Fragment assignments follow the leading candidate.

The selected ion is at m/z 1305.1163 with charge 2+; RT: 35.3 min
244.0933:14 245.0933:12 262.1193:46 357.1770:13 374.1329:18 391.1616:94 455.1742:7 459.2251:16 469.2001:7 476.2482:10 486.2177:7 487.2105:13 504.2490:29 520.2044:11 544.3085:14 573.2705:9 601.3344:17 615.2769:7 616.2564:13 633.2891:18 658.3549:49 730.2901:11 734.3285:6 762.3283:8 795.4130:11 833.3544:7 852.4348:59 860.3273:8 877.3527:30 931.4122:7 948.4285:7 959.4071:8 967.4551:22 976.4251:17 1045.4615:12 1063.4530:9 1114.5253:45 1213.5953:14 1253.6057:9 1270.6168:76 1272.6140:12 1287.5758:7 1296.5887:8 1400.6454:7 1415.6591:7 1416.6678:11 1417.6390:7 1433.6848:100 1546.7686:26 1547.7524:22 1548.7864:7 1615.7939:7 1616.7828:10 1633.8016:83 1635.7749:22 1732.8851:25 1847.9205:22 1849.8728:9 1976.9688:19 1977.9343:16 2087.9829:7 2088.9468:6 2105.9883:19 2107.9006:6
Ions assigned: 1433.6848: y_14; 391.1616: b_3; 1633.8016: y_16; 1270.6168: y_13; 852.4348: y_9; 658.3549: y_7; 262.1193: b_2; 1114.5253: y_11; 877.3527: b_7; 504.2490: b_4; 1546.7686: y_15; 1732.8851: y_17; 967.4551: y_10; 1847.9205: y_18; 1976.9688: y_19; 2105.9883: y_20; 633.2891: b_5; 374.1329: b_3-NH3; 601.3344: y_6; 976.4251: b_8; 1213.5953: y_12; 244.0933: internal-NE; 544.3085: y_5; 616.2564: b_5-NH3; 357.1770: internal-NEI; 487.2105: b_4-NH3; 245.0933: b_2-NH3; 1045.4615: b_9-H2O; 1416.6678: y_14-NH3; 795.4130: y_8; 476.2482: a_4; 1616.7828: y_16-NH3; 1253.6057: y_13-NH3; 1063.4530: b_9; 959.4071: b_8-NH3; 762.3283: b_6; 860.3273: b_7-NH3; 1296.5887: parent-NH3^2+; 1615.7939: y_16-H2O; 486.2177: internal-NEIE; 948.4285: a_8; 2087.9829: y_20-H2O; 1415.6591: y_14-H2O; 615.2769: b_5-H2O; 2088.9468: y_20-NH3
Putative IDs:
1. FNEIEEDVSIYGVFDGHGGPNVSK | high
Modified residues: none
Chemical formula: C116H169N29O40
Calculated mass: 2608.2082 Da
Backbone bonds with an ion: 18 of 23
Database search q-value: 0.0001

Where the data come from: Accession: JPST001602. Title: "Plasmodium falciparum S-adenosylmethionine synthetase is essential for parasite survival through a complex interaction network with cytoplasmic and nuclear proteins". For digestion, trypsin was used. The spectra were recorded with HCD fragmentation.